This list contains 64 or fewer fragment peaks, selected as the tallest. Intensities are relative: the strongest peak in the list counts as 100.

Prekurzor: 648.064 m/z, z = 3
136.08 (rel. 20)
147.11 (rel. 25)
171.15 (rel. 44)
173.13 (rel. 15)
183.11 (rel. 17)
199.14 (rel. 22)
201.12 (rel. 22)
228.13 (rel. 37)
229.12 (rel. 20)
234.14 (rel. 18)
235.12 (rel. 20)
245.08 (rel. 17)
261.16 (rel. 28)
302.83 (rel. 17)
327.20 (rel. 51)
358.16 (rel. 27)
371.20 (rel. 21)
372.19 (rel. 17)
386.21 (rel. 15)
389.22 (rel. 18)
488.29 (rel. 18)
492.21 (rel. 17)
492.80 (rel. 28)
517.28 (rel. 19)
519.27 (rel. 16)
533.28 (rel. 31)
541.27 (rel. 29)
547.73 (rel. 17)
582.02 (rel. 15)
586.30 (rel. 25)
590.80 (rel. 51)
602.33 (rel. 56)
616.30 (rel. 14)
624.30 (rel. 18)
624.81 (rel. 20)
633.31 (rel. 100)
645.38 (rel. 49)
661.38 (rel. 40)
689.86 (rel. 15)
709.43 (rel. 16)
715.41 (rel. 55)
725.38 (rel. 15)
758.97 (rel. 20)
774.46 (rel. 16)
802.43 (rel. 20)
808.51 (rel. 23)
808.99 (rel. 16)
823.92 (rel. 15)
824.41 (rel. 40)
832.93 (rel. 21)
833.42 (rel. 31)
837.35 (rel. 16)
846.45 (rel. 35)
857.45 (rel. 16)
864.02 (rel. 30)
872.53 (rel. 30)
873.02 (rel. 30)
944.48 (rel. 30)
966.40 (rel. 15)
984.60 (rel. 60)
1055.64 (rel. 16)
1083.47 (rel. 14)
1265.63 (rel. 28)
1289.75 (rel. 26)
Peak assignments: y3 386.21; y4 533.28; y5 661.38; y6 774.46; y8 984.60; y8^2+ 492.80; y11 1289.75; y11^2+ 645.38; y12^2+ 709.43; y15^3+ 582.02; b2 199.14; b3 327.20; b10 1055.64; y15-NH3^2+ 864.02; a2 171.15
Peptide: VVQVVKPHAPLIKFPNR
Estimated probability: 99%
Mods: none
Elemental formula: C92H152N26O20
Calculated mass: 1941.1676 Da
Matched intensity: 27%
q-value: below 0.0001
Neutral mass: 1941.170 Da
Probable second peptide in the scan: M[Oxidation]SMKEVDEQMLNVQNK (3+, m/z 647.30): y1 147.11; y2 261.16; y3 389.22; y4 488.29; y5 602.33; y6 715.41; b7 837.35; y7 846.45

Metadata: The sample is from Mus musculus. The sample: strain: NRAS-mutated mouse melanoma cells; material: cultured melanoma cells; medium: HAM F-12 with 10% fetal bovine serum; extract: anti-ARAF immunoprecipitation, on-bead tryptic digest. Peptides were generated by digestion with trypsin. Recorded with HCD fragmentation (instrument: Q Exactive HF-X).